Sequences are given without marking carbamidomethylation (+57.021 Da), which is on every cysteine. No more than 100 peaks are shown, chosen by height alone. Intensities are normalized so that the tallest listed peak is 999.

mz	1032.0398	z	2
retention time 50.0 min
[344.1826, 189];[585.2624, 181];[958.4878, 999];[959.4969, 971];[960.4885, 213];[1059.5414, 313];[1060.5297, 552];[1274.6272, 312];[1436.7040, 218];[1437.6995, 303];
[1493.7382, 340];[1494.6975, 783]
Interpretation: LLTELGYDVTPLAGSTAEGR (tentative)
Measured neutral mass: 2062.065 Da
Interpreted peaks: 344.1826 = internal-LTE, 958.4878 = y10, 959.4969 = y10 13C, 1059.5414 = y11, 1436.7040 = y14, 1437.6995 = y14 13C, 1493.7382 = y15

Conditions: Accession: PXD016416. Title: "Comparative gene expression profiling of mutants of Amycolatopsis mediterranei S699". The analysed material came from Amycolatopsis mediterranei S699. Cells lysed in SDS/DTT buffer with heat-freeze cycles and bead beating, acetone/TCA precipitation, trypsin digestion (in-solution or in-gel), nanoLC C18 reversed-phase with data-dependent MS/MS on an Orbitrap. Peptides were generated by digestion with trypsin. The mass spectrometer used for acquisition was Q Exactive.